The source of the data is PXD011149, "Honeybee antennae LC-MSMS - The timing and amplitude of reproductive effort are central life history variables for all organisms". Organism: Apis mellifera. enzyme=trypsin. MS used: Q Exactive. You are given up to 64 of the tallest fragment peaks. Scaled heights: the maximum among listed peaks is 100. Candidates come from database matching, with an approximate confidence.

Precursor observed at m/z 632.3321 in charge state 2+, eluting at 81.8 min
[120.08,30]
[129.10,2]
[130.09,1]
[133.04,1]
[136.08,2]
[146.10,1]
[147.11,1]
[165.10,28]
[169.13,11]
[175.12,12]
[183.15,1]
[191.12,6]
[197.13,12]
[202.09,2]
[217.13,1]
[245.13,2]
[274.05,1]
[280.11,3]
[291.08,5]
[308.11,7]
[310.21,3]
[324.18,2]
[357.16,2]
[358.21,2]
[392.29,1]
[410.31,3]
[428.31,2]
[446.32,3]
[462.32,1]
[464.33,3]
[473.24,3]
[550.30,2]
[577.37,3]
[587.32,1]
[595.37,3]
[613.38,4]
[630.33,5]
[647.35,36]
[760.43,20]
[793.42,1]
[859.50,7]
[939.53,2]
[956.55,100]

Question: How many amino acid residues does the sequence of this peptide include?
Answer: A total of 10 residues.

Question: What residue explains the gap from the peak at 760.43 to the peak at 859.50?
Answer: It works out to 99.07, which fits valine (V) (residue mass 99.07).

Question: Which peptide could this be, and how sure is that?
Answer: FC[Carbamidomethyl]PVLPFLDR, probability 0.99

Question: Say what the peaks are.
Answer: 956.55 y(8); 647.35 y(5); 120.08 imm. F; 760.43 y(6); 197.13 int. PV; 175.12 y(1); 169.13 int. PV-CO; 859.50 y(7); 308.11 b(2); 630.33 y(5)-NH3; 310.21 int. PVL; 473.24 int. PFLD; 280.11 a(2); 357.16 int. C[Carbamidomethyl]PV; 939.53 y(8)-NH3; 245.13 int. PF; 358.21 int. LPF; 324.18 y(5)++; 550.30 y(4); 217.13 int. PF-CO; 133.04 imm. C(cam)

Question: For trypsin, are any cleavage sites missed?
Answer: No site was missed.